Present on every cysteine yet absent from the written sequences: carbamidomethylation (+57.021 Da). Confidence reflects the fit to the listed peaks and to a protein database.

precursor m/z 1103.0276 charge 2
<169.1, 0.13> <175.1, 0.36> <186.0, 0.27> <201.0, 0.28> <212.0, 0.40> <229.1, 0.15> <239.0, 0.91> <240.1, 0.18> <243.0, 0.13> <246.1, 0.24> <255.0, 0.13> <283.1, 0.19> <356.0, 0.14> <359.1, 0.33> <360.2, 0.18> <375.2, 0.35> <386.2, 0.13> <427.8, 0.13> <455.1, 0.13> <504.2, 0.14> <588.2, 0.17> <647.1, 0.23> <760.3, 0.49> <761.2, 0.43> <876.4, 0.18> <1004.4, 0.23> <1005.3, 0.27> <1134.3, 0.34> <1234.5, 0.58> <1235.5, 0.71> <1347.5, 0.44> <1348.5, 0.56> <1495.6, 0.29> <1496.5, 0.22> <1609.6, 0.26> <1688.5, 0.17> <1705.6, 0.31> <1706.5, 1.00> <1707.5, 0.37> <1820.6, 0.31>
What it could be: {"VTGQNPNFLTEEDIE[Methyl]EEAR": 0.85, "none of these": 0.15}
Calculated mass: 2204.0233 Da
Precursor mass error: +7.9 ppm
Intensity explained: 32%
Cleavages seen: 12 of 18
Measured neutral mass: 2204.041 Da
Residues the ladder does not order: V1-T2, G3-Q4, P6-F8, T10-E11, E12-D13
Peak assignments:
- y1, 175.1
- y2, 246.1
- y3, 375.2
- y4, 504.2
- y5, 647.1
- y6, 760.3
- y8, 1004.4
- y10, 1234.5
- y11, 1347.5
- y14, 1705.6
- b2, 201.0
- b4, 386.2
- y2-NH3, 229.1

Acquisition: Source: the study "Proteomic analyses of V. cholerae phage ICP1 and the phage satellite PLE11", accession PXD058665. Species listed for the study: Vibrio cholerae O1 biovar El Tor str. N16961 and Vibrio phage ICP1_2006_E. Recorded for this sample: strain: ICP1_2006_Dha_E deltaCRISPR deltacas2-3; material: purified ICP1 virions; genotype: PLE-negative host; treatment: infection with ICP1_2006_Dha_E deltaCRISPR deltacas2-3 at MOI 2.5. The proteins were cleaved with trypsin. For these measurements the instrument was Orbitrap Fusion Lumos and fragmentation was done by HCD. Fragments were measured at unit resolution, so match them within 0.5 m/z.